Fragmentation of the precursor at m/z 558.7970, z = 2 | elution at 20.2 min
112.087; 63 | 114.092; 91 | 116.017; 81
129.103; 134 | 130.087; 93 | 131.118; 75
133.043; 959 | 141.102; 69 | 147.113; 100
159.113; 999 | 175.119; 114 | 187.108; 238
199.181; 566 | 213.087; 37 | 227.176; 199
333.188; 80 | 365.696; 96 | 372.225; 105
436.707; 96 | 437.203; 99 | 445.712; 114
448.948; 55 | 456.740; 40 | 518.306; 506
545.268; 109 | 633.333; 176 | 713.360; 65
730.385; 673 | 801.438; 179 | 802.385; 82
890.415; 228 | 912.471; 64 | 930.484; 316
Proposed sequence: unassigned
Neutral mass: 1115.579 Da

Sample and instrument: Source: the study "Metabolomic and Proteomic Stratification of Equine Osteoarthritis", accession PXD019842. The sample analysed here came from Equus caballus. Conditions of this sample: material: synovial fluid; extract: native (no depletion). The proteins had been digested by trypsin. Data were collected on Q Exactive.